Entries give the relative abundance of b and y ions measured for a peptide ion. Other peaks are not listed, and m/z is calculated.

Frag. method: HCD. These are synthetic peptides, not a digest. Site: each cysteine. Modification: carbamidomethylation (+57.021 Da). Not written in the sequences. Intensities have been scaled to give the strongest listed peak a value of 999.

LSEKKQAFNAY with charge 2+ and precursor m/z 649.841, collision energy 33
m/z 182.081: 999 "y1"
m/z 201.123: 490 "b2"
m/z 253.118: 649 "y2"
m/z 330.166: 90 "b3"
m/z 367.161: 140 "y3"
m/z 458.261: 150 "b4"
m/z 466.764: 350 "b8^2+"
m/z 485.261: 150 "y8^2+"
m/z 523.785: 270 "b9^2+"
m/z 549.783: 100 "y9^2+"
m/z 559.304: 440 "b10^2+"
m/z 586.356: 150 "b5"
m/z 593.299: 180 "y10^2+"
m/z 714.414: 360 "b6"
m/z 785.452: 440 "b7"
m/z 841.420: 340 "y7"
m/z 932.520: 450 "b8"
m/z 969.515: 240 "y8"
m/z 1046.563: 110 "b9"
m/z 1098.558: 150 "y9"
m/z 1117.600: 110 "b10"

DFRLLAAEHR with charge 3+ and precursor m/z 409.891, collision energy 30
m/z 156.593: 140 "y2^2+"
m/z 175.119: 370 "y1"
m/z 210.106: 80 "b3^2+"
m/z 221.114: 60 "y3^2+"
m/z 256.632: 310 "y4^2+"
m/z 263.103: 20 "b2"
m/z 266.648: 30 "b4^2+"
m/z 292.151: 190 "y5^2+"
m/z 312.178: 949 "y2"
m/z 323.190: 30 "b5^2+"
m/z 348.693: 20 "y6^2+"
m/z 358.708: 20 "b6^2+"
m/z 419.204: 589 "b3"
m/z 441.220: 609 "y3"
m/z 483.286: 160 "y8^2+"
m/z 512.258: 999 "y4"
m/z 532.288: 799 "b4"
m/z 556.820: 80 "y9^2+"
m/z 583.295: 909 "y5"
m/z 645.372: 549 "b5"
m/z 696.379: 60 "y6"
m/z 716.409: 410 "b6"
m/z 787.446: 130 "b7"
m/z 916.489: 50 "b8"

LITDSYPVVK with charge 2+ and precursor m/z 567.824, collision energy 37
m/z 147.113: 90 "y1"
m/z 227.175: 240 "b2"
m/z 246.181: 290 "y2"
m/z 328.223: 20 "b3"
m/z 345.250: 30 "y3"
m/z 442.302: 999 "y4"
m/z 605.366: 80 "y5"
m/z 692.398: 200 "y6"
m/z 807.425: 120 "y7"
m/z 908.472: 400 "y8"
m/z 1021.556: 30 "y9"

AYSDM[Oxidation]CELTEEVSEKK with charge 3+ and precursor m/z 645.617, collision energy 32
m/z 147.113: 166 "y1"
m/z 235.108: 541 "b2"
m/z 275.208: 375 "y2"
m/z 295.679: 42 "y5^2+"
m/z 322.140: 83 "b3"
m/z 404.250: 104 "y3"
m/z 424.722: 21 "y7^2+"
m/z 475.245: 125 "y8^2+"
m/z 491.282: 603 "y4"
m/z 531.787: 42 "y9^2+"
m/z 584.202: 42 "b5"
m/z 590.351: 375 "y5"
m/z 596.309: 42 "y10^2+"
m/z 676.324: 166 "y11^2+"
m/z 719.393: 458 "y6"
m/z 749.842: 354 "y12^2+"
m/z 807.355: 208 "y13^2+"
m/z 848.436: 479 "y7"
m/z 850.871: 999 "y14^2+"
m/z 873.275: 104 "b7"
m/z 932.403: 62 "y15^2+"
m/z 949.484: 770 "y8"
m/z 986.359: 21 "b8"
m/z 1062.568: 395 "y9"
m/z 1191.610: 187 "y10"
m/z 1351.641: 166 "y11"

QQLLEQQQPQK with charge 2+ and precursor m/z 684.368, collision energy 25
m/z 147.113: 110 "y1"
m/z 257.124: 330 "b2"
m/z 275.171: 30 "y2"
m/z 370.208: 200 "b3"
m/z 372.224: 999 "y3"
m/z 443.225: 20 "y7^2+"
m/z 483.293: 60 "b4"
m/z 499.767: 90 "y8^2+"
m/z 500.283: 180 "y4"
m/z 556.309: 100 "y9^2+"
m/z 612.335: 60 "b5"
m/z 620.338: 30 "y10^2+"
m/z 628.341: 210 "y5"
m/z 740.394: 70 "b6"
m/z 756.400: 460 "y6"
m/z 885.442: 779 "y7"
m/z 996.511: 90 "b8"
m/z 998.527: 460 "y8"
m/z 1111.611: 440 "y9"
m/z 1221.622: 20 "b10"

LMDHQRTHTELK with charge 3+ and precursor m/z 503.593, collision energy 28
m/z 147.113: 140 "y1"
m/z 245.132: 80 "b2"
m/z 260.197: 300 "y2"
m/z 360.159: 50 "b3"
m/z 389.239: 10 "y3"
m/z 391.192: 20 "b6^2+"
m/z 442.751: 20 "y7^2+"
m/z 490.287: 30 "y4"
m/z 497.218: 50 "b4"
m/z 506.780: 120 "y8^2+"
m/z 510.246: 40 "b8^2+"
m/z 560.769: 30 "b9^2+"
m/z 575.310: 390 "y9^2+"
m/z 625.291: 689 "b10^2+"
m/z 627.346: 10 "y5"
m/z 632.823: 999 "y10^2+"
m/z 681.833: 240 "b11^2+"
m/z 698.344: 659 "y11^2+"
m/z 728.394: 10 "y6"

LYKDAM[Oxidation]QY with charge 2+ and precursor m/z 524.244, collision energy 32
m/z 182.081: 879 "y1"
m/z 277.155: 210 "b2"
m/z 310.140: 130 "y2"
m/z 369.678: 170 "b6^2+"
m/z 457.175: 200 "y3"
m/z 520.277: 360 "b4"
m/z 591.314: 170 "b5"
m/z 738.349: 320 "b6"
m/z 771.334: 999 "y6"
m/z 866.408: 210 "b7"
m/z 934.398: 509 "y7"